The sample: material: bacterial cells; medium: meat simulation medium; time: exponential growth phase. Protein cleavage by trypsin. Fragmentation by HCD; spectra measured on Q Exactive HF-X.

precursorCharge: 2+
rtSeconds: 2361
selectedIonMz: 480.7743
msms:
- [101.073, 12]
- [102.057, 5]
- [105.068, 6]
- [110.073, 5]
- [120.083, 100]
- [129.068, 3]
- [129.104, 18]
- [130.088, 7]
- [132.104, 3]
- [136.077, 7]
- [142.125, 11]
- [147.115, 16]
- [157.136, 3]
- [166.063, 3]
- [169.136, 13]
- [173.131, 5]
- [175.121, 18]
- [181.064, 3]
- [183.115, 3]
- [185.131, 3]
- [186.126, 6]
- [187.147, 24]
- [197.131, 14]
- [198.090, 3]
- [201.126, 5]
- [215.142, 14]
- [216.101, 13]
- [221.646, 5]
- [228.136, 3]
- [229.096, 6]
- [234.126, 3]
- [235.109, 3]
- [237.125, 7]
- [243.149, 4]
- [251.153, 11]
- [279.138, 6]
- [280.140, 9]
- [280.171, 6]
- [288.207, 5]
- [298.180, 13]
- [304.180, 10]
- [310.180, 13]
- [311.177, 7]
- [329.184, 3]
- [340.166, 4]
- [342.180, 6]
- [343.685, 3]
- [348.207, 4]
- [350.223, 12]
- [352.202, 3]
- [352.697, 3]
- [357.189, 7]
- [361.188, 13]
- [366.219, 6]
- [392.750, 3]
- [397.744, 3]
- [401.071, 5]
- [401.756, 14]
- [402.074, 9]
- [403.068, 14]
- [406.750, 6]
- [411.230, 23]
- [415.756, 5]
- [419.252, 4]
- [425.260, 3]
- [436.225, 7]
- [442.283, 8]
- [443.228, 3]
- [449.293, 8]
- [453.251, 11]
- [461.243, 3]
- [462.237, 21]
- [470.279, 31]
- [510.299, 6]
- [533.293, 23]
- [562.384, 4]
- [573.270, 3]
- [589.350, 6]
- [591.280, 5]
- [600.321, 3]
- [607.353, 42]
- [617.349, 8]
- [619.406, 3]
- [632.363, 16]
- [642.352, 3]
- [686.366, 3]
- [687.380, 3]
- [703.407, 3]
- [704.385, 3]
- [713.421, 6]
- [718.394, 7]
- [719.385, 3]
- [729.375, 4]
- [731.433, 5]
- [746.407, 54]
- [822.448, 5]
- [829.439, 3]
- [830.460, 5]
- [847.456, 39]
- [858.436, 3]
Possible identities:
1. ITNVNMIR, 50%
2. ITNVNMLR, 50%
Mass alone cannot separate the I and L versions.
Precursor neutral mass: 959.534 Da
Annotation, assuming the first:
y1 175.12
a2 187.15
b2-H2O 197.13
b2 215.14
y2 288.21
b3-H2O 311.18
b3 329.18
b4-NH3 411.23
y3 419.25
y4 533.29
y5 632.36
y6-NH3 729.38
y6 746.41
y7-H2O 829.44
y7 847.46
Probable co-eluting peptide: IHVVLGNDETGER (3+), giving b2 251.15, b3 350.22, y3 361.19, b4 449.29, y4 462.24, y5 591.28